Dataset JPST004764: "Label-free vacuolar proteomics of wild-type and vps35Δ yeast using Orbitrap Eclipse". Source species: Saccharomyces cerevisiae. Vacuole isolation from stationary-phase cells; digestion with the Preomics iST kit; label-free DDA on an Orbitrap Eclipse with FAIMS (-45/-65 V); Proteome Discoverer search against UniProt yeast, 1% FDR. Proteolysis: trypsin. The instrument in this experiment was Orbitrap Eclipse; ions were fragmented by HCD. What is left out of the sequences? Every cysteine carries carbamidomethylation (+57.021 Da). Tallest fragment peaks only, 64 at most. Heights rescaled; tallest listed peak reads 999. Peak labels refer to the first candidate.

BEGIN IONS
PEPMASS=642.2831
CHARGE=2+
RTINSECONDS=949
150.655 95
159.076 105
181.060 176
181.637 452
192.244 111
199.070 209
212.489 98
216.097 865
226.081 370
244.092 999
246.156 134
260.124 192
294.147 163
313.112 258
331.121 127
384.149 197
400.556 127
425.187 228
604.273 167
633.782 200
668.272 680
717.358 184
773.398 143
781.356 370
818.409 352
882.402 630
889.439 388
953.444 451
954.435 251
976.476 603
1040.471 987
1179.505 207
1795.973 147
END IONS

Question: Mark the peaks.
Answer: 294.147 = y2 +M[+15.9949]K, 425.187 = y3 +M, 668.272 = y5 +NE, 781.356 = y6 +I, 882.402 = y7 +T, 953.444 = y8 +A, 1040.471 = y9 +S, 244.092 = b2 +NE, 331.121 = b3 +S, 604.273 = y5-64, 717.358 = y6-64, 818.409 = y7-64, 889.439 = y8-64, 976.476 = y9-64, 226.081 = b2-18, 313.112 = b3-18, 384.149 = b4-18, 216.097 = a2, 159.076 = int. SA, 260.124 = int. SAT

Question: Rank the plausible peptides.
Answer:
1) NESATINEMM[+15.9949]K (0.95)

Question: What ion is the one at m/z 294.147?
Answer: m/z 294.147 is y2: the last 2 residues (MK), charge 1+.

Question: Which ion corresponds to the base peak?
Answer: That peak, m/z 244.092, is b2: the first 2 residues (NE), charge 1+.

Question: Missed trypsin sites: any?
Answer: No.